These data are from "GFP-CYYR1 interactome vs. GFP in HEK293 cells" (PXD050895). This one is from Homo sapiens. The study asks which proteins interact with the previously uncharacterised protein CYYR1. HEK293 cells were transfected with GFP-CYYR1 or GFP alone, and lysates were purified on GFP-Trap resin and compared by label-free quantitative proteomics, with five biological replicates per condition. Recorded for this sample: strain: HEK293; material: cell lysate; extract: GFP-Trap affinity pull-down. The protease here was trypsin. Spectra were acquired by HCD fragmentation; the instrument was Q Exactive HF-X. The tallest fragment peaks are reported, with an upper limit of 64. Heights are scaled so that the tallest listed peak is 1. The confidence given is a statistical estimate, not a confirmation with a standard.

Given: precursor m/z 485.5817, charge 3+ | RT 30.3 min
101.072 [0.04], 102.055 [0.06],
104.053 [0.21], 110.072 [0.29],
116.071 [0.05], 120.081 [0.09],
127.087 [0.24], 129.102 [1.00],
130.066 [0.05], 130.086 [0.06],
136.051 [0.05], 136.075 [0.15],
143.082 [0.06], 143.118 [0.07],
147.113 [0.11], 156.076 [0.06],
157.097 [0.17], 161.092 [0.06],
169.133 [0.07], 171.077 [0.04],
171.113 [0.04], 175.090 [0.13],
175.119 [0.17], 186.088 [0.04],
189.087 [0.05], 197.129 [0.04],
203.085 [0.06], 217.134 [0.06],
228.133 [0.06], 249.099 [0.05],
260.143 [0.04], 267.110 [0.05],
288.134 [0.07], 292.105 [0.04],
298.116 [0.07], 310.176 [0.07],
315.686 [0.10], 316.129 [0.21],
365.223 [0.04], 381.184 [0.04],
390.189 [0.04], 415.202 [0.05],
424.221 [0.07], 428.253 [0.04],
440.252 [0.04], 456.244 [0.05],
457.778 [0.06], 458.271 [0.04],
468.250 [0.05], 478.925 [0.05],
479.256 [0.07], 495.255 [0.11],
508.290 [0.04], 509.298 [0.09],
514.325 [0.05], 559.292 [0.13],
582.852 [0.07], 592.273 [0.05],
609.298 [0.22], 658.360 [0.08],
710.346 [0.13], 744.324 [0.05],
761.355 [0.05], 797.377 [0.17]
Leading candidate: MKELGVSTNANYK [confident, 99%]
Modifications: none; Molecular formula: C62H103N17O21S; Matched intensity: 45%; Cleavages seen: 9 of 12; Source protein: Ubiquitin-like domain-containing CTD phosphatase 1 (UBLCP1, Q8WVY7); Taxon: Homo sapiens; Precursor neutral mass: 1453.723 Da; Residues the ladder does not order: M1-K2, E3-G5
Interpreted peaks:
y1: 147.113
y2: 310.176
y3: 424.221
y4: 495.255
y5: 609.298
y6: 710.346
y7: 797.377
b2: 260.143
b5: 559.292
b6: 658.360
y1-18: 129.102
y1-17: 130.086
y5-17: 592.273
y7-18^2+: 390.189
b3-18^2+: 186.088
int KELG: 428.253
imm(E): 102.055
imm(M): 104.053
imm(Y): 136.075